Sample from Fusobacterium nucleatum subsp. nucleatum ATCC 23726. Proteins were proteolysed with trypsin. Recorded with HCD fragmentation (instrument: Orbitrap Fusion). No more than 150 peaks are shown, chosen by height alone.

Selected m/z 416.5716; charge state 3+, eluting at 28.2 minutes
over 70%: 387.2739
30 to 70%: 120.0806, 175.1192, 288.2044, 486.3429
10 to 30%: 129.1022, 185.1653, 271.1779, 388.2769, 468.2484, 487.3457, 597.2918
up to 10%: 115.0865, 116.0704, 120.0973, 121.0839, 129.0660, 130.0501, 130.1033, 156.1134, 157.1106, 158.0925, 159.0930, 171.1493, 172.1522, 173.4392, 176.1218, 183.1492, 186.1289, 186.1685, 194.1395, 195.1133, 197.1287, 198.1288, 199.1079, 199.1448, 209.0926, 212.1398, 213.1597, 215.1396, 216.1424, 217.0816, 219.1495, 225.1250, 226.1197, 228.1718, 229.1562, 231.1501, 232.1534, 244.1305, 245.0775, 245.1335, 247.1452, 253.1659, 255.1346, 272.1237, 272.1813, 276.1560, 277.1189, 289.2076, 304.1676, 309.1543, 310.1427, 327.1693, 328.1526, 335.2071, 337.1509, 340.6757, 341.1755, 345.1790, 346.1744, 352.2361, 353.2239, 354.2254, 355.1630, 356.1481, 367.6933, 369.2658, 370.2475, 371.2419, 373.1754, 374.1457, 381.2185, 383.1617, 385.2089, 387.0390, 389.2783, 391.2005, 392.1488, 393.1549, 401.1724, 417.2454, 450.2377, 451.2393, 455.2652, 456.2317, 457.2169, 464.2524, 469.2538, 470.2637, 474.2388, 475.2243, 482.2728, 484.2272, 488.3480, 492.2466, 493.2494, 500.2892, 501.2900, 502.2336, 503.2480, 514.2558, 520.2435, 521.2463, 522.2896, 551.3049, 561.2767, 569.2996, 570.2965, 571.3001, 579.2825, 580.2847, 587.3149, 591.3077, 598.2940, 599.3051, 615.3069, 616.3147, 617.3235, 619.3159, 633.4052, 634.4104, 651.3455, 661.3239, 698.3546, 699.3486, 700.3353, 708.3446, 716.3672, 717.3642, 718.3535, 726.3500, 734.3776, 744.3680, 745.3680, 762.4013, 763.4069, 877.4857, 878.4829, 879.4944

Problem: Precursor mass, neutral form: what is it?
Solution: (m/z − 1.00728) × 3 = 1246.693 Da.

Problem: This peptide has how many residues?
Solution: Peptide length = 10 residues.

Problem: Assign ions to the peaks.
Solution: y1 +R 175.1192 | y2 +L 288.2044 | y3 +V 387.2739 | y3++ 194.1395 | y4 +V 486.3429 | y5 +F 633.4052 | y7 +DE 877.4857 | b5 615.3069 | y1-H2O 157.1106 | y1-NH3 158.0925 | y2-NH3 271.1779 | y3-H2O 369.2658 | y3-NH3 370.2475 | b2-H2O 225.1250 | b3-H2O 353.2239 | b4-H2O 468.2484 | b5-H2O 597.2918 | b6-H2O 744.3680 | b6-NH3++ 373.1754 | a2 215.1396 | int. VV-CO 171.1493 | int. VL-CO 185.1653 | int. VV 199.1448 | int. VL 213.1597 | int. DE-CO 217.0816 | int. FV-CO 219.1495 | int. KD 244.1305 | int. DE 245.0775 | int. FV 247.1452 | int. EF 277.1189 | int. DEF 392.1488 | int. KDEF 520.2435 | immonium F 120.0806 | immonium F isotope 121.0839 | int. VV-CO isotope 172.1522 | y1 isotope 176.1218 | int. VL-CO isotope 186.1685 | a2 isotope 216.1424 | int. KD isotope 245.1335 | y2-NH3 isotope 272.1813 | y2 isotope 289.2076 | b3-H2O isotope 354.2254 | y3 isotope 388.2769 | y3 2nd isotope 389.2783 | int. DEF isotope 393.1549 | b4-H2O isotope 469.2538 | y4 isotope 487.3457 | y4 2nd isotope 488.3480 | int. KDEF isotope 521.2463 | b5-H2O isotope 598.2940 | b5 isotope 616.3147 | b5 2nd isotope 617.3235 | y5 isotope 634.4104 | b6-H2O isotope 745.3680 | y7 isotope 878.4829

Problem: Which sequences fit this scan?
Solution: EIKDEFVVLR - 0.99

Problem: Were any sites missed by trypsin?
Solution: Missed after K3; count 1.

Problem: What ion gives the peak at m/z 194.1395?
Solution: The ion y3++ accounts for m/z 194.1395: the last 3 residues (VLR), charge 2+.